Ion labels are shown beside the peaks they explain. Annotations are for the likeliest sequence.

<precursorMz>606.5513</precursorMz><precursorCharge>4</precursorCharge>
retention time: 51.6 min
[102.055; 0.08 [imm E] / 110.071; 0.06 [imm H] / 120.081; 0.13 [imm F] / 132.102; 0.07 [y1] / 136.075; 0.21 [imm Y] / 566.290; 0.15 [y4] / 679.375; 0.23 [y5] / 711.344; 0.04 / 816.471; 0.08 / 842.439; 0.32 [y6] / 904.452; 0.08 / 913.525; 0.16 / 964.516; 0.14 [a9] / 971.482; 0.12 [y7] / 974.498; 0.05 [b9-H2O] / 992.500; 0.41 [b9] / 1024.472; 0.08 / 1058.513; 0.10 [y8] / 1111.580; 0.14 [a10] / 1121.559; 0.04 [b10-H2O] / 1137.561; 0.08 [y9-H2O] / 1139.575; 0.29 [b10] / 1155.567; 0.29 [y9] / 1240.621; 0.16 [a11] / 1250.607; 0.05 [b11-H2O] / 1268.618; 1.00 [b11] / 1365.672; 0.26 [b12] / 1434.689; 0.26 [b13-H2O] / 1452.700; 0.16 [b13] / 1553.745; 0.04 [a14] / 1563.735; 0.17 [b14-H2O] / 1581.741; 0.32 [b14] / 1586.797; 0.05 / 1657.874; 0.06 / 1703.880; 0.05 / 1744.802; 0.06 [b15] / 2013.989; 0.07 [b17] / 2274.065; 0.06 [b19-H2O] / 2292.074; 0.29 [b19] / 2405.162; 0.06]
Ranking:
- (pyro)-QRAKVAMSHFEPSEYIRYDL | very high
Modified residues: cyclisation to pyroglutamate on the N-terminus; Molecular formula: C109H163N29O32S; Precursor error: +0.9 ppm; Bond coverage: 10 of 19; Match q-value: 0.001; Protein: Aconitate hydratase, mitochondrial (Aco2, Q99KI0); Observed mass: 2422.176 Da; Order not fixed by the main ion series: Q1-H9, Y18-D19

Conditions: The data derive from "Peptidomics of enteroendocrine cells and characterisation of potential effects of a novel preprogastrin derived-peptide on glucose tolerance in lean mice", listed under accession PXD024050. The sample under study is from Mus musculus. The peptides were not produced by a protease digestion step. Recorded on Q Exactive.